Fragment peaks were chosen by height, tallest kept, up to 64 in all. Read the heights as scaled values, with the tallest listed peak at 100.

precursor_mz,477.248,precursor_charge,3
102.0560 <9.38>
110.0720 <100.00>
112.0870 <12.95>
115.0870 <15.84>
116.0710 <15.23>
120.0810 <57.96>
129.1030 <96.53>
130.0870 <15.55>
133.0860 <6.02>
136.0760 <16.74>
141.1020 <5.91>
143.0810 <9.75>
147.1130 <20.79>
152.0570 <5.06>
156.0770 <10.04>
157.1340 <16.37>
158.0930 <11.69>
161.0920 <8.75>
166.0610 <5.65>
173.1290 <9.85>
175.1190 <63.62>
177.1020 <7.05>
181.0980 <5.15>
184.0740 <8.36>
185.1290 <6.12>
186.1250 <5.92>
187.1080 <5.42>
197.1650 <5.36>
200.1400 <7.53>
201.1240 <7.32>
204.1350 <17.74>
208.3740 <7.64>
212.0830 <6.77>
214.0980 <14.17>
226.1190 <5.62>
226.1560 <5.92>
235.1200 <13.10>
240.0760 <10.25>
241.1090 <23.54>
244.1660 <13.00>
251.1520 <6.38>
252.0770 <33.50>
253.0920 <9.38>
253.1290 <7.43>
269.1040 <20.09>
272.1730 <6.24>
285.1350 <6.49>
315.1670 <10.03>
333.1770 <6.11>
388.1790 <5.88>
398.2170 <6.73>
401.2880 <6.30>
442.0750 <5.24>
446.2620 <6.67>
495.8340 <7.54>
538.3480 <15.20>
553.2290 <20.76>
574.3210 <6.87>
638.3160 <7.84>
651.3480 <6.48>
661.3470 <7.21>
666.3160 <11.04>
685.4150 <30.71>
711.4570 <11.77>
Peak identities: y1+ 147.1130 | y2+ 204.1350 | y3+ 333.1770 | y4+ 446.2620 | y6+ 574.3210 | y7+ 661.3470 | b5++ 285.1350 | y1-H2O+ 129.1030 | y1-NH3+ 130.0870 | y2-H2O+ 186.1250 | y2-NH3+ 187.1080 | y3-H2O+ 315.1670 | b4-H2O++ 212.0830 | a2+ 161.0920 | immonium E 102.0560 | immonium H 110.0720
Assignment: STHDKVTSGALEGK (0.99)
Modifications: none | Formula: C59H100N18O23 | Calculated monoisotopic mass: 1428.7209 Da | Bond coverage: 7 of 13 | From protein: Mitochondrial outer membrane protein porin (B7H23.070, P07144) | Position in protein: 47-60 | Order not fixed by the main ion series: S1-K5, V6-T7, G9-A10

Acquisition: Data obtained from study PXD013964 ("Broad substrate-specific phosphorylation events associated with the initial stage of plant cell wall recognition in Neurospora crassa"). Source species: Neurospora crassa. The peptides result from digestion with trypsin. Tandem mass spectra were obtained on Q Exactive.